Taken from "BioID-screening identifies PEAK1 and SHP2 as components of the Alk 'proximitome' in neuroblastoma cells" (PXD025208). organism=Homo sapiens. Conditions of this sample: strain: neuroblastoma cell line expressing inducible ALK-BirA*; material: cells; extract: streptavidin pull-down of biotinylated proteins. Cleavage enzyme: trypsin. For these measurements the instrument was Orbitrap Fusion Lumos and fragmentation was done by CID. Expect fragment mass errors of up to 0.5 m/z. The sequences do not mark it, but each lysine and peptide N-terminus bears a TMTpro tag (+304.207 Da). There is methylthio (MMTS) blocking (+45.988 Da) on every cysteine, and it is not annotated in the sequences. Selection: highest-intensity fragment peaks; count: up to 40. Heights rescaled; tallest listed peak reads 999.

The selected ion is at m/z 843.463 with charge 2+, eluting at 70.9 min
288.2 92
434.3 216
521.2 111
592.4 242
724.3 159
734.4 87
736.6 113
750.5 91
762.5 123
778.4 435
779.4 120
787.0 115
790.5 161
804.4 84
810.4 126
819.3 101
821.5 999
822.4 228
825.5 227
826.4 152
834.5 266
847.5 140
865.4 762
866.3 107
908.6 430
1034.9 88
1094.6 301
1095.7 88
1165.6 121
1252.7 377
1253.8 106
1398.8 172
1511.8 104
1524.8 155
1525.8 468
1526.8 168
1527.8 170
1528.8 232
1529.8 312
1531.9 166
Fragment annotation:
288.2,y2 +IR
821.5,y7
908.6,y8 +S
1094.6,y9 +W
1165.6,y10 +A
1252.7,y11 +S
434.3,b1 +E
521.2,b2 +S
592.4,b3 +A
778.4,b4 +W
865.4,b5 +S
1398.8,b10
1511.8,b11 +I
804.4,y7-NH3
847.5,b5-H2O
750.5,a4
834.5,parent-H2O²⁺
779.4,b4 isotope
822.4,y7 isotope
866.3,b5 isotope
1095.7,y9 isotope
1253.8,y11 isotope
Candidate: ESAWSPPPIEIR
P(correct): 99%
Calculated mass: 1684.9109 Da; Matched intensity: 64%; Bonds covered: 7 of 11; Neutral mass: 1684.911 Da; Stretches of unproven order: P6-E10